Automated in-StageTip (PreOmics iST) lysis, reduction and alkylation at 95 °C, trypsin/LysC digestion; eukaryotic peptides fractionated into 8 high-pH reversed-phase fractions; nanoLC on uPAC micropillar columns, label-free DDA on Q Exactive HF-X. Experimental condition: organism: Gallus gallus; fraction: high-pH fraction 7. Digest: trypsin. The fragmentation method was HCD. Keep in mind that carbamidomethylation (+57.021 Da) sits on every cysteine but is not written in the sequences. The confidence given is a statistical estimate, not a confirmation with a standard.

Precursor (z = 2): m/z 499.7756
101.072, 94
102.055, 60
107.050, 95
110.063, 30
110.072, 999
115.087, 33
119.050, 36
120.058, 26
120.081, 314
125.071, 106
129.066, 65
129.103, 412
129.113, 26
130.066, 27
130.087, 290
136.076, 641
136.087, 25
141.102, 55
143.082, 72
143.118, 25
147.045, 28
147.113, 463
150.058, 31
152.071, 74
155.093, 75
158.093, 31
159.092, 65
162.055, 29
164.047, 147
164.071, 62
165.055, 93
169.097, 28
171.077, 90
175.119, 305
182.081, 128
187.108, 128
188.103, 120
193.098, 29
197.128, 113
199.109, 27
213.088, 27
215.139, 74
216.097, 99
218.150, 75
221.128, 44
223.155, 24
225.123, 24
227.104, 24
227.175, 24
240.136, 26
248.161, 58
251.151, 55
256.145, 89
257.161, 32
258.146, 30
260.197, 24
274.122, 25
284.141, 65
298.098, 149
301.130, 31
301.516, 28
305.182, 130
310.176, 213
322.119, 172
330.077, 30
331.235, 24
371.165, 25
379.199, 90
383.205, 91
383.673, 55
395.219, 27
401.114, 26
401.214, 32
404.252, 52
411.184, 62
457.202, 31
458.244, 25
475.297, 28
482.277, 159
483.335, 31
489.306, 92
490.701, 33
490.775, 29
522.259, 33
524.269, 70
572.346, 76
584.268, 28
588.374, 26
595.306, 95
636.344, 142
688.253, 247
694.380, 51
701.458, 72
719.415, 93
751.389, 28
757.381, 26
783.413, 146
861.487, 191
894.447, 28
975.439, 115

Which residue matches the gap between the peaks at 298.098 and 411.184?
Taking the difference yields 113.086, in agreement with leucine or isoleucine (L/I), residue mass 113.084.

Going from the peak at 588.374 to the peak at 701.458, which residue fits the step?
The distance between the peaks is 113.084, which fits the residue mass of leucine or isoleucine (L/I), 113.084.

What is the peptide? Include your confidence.
HCLIAVGTK
Confidence: 0.99

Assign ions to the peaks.
110.072,Imm-H
147.113,y1
129.103,y1-H2O
130.087,y1-NH3
861.487,y8
298.098,b2
305.182,y3
595.306,b5
701.458,y7
524.269,b4
411.184,b3
248.161,y2
404.252,y4
694.380,b6
258.146,int VGT
490.775,prec-H2O^2
475.297,y5
751.389,b7
588.374,y6
240.136,int VGT-H2O
458.244,int CLIA

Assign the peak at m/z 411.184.
The signal at m/z 411.184 corresponds to b3, namely the first 3 residues (HCL), charge 1+.

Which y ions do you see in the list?
y1, y2, y3, y4, y5, y6, y7 and y8.

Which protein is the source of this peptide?
DNA excision repair protein ERCC-8 (ERCC8, A0A8V0YGC8, Gallus gallus), residues 156 to 164.

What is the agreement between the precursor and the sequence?
Calc. m/z 499.7762, error -1.2 ppm.